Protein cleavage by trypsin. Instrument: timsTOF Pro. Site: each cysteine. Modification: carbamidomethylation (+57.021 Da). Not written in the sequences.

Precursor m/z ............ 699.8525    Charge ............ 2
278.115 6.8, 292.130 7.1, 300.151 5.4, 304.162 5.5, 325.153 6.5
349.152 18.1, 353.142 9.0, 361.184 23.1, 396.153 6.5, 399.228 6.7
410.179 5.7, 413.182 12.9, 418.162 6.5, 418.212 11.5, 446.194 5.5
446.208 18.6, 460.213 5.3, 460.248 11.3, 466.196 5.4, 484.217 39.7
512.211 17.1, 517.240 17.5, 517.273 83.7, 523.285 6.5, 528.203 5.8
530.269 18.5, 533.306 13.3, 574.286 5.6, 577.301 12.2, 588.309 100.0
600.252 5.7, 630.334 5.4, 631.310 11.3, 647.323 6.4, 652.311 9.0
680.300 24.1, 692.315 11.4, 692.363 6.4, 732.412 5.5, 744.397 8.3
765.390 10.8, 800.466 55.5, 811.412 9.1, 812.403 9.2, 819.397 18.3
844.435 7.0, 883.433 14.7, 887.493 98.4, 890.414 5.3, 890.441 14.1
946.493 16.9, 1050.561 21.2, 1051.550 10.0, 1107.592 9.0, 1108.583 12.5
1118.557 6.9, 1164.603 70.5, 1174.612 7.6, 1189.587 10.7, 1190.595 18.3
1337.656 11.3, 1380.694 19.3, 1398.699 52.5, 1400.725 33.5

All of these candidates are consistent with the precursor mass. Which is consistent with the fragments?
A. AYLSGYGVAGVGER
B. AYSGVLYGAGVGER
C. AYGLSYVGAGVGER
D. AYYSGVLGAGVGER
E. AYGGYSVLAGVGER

Result: E, AYGGYSVLAGVGER. Totals of matched b and y ions: 8 for A, 7 for B, 10 for C, 7 for D and 13 for E.

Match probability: 99%
Assignments: 278.12 (internal YGG), 292.13 (b3), 304.16 (y2), 349.15 (b4), 361.18 (y3), 460.25 (y4), 484.22 (a5), 512.21 (b5), 517.27 (y5), 574.29 (y12-NH3++), 588.31 (y6), 680.30 (b7-H2O), 800.47 (y8), 887.49 (y9), 1050.56 (y10), 1107.59 (y11), 1164.60 (y12), 1398.70 (precursor)